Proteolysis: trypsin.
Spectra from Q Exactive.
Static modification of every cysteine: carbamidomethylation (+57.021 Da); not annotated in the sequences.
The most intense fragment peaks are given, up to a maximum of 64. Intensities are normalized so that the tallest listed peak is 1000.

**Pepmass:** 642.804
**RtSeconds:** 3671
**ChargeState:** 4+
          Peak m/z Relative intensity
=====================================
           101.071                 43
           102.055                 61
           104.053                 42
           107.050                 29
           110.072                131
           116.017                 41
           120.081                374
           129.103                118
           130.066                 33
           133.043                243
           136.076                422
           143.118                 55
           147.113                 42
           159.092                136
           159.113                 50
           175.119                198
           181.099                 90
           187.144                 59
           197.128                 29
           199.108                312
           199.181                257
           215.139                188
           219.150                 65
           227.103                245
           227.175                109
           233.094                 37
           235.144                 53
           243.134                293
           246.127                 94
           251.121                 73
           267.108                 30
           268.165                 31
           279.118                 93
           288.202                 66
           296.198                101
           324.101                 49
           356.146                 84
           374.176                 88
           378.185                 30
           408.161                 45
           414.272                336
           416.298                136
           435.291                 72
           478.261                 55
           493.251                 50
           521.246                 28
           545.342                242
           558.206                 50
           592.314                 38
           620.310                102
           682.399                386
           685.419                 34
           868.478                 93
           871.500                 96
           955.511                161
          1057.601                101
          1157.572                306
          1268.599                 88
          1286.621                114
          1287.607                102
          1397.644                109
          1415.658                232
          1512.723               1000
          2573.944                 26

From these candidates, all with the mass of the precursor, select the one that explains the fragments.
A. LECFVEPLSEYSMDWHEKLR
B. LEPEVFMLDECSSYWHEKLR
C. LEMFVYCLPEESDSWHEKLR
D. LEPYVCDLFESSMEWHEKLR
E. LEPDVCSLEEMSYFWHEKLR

C, namely LEMFVYCLPEESDSWHEKLR. A count of matched b and y ions gives 7 for A, 7 for B, 16 for C, 7 for D and 7 for E.

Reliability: very high
Assignments: 102.06: immonium E | 104.05: immonium M | 110.07: immonium H | 120.08: immonium F | 133.04: immonium C(cam) | 136.08: immonium Y | 159.09: immonium W | 175.12: y1 | 199.11: int PE-CO | 215.14: a2 | 227.10: int PE | 243.13: b2 | 251.12: int MF-CO | 267.11: int HE | 279.12: int MF | 288.20: y2 | 324.10: int YC | 356.15: int PEE | 374.18: b3 | 378.19: int MFV | 408.16: int EMF | 416.30: y3 | 478.26: y7++ | 493.25: a4 | 521.25: b4 | 545.34: y4 | 558.21: int PEESD | 592.31: a5 | 620.31: b5 | 682.40: y5 | 868.48: y6 | 955.51: y7 | 1157.57: y9 | 1268.60: y10-H2O | 1286.62: y10 | 1397.64: y11-H2O | 1415.66: y11 | 1512.72: y12